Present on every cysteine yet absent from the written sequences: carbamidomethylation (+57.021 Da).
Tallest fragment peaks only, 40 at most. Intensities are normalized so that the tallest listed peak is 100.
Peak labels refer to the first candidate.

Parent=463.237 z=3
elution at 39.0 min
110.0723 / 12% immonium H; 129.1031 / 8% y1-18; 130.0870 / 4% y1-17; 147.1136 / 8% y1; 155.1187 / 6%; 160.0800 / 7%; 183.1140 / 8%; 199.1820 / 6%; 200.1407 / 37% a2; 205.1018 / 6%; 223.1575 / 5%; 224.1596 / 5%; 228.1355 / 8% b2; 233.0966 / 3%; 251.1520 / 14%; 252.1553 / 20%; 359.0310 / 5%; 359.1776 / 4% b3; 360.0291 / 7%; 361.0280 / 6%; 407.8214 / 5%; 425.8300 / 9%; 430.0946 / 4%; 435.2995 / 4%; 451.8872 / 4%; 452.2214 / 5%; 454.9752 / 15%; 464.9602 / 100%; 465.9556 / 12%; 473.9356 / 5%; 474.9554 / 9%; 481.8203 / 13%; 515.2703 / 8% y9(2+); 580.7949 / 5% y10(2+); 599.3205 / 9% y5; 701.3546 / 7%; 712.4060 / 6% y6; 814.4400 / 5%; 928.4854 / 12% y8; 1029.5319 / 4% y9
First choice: NLMTSEIHN[+0.9840]TVK (confidence 99%)
Modifications: deamidation on N9 | Elemental formula: C58H98N16O21S | Calculated monoisotopic mass: 1386.6813 Da | Cleavages seen: 6 of 11 | Protein match: Centromere/kinetochore protein zw10 homolog (ZW10, O43264) | Taxon: Homo sapiens | Residues whose order the peaks leave open: N1-L2, S5-E6, H8-V11

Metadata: Sample source (organism): Homo sapiens. Digestion protease: trypsin. Fragmentation: HCD.